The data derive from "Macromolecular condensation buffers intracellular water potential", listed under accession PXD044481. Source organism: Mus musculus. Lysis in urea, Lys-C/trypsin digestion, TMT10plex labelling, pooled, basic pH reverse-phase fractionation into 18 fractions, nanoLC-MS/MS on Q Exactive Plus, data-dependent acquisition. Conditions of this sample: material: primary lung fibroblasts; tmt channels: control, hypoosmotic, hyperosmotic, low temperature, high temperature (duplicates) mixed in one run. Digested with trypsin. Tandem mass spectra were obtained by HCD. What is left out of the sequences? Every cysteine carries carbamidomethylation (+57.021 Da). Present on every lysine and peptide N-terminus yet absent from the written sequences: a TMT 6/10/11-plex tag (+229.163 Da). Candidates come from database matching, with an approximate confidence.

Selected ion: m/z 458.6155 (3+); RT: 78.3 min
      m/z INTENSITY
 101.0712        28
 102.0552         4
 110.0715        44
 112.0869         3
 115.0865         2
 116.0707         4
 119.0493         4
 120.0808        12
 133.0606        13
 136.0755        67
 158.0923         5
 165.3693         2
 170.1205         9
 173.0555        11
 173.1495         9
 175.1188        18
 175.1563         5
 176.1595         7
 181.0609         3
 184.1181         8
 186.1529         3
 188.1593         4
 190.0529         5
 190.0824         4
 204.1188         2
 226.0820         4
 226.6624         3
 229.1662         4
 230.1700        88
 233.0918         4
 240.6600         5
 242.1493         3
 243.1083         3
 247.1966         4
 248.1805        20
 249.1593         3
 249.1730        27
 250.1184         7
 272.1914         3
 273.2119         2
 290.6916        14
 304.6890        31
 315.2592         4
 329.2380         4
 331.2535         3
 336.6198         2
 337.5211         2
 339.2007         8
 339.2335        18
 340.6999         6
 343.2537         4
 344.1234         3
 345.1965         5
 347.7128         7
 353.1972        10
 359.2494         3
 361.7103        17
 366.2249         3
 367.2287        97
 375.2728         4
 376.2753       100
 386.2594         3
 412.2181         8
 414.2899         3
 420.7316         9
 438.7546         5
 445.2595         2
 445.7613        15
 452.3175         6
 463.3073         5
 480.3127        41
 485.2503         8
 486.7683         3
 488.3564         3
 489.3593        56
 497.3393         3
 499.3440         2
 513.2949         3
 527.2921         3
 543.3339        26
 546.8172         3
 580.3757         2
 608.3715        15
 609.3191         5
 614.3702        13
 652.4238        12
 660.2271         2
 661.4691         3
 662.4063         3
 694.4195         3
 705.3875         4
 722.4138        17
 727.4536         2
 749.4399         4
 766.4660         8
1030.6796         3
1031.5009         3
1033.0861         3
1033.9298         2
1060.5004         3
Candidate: HLQNYLK (prob. 99%)
Explained intensity: 62% | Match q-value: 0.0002 | Protein match: Cell growth regulator with EF hand domain protein 1 (Cgref1, Q8R1U2) | Organism: Mus musculus | Observed mass: 1372.825 Da
Peaks accounted for:
- 376.2753: y1
- 489.3593: y2
- 652.4238: y3
- 766.4660: y4
- 367.2287: b1
- 184.1181: b1++
- 480.3127: b2
- 240.6600: b2++
- 608.3715: b3
- 304.6890: b3++
- 722.4138: b4
- 361.7103: b4++
- 359.2494: y1-NH3
- 749.4399: y4-NH3
- 705.3875: b4-NH3
- 353.1972: b4-NH3++
- 339.2335: a1
- 452.3175: a2
- 580.3757: a3
- 694.4195: a4
- 242.1493: int. LQ
- 243.1083: int. QN
- 101.0712: imm(Q)
- 110.0715: imm(H)
- 136.0755: imm(Y)
- 230.1700: intact tag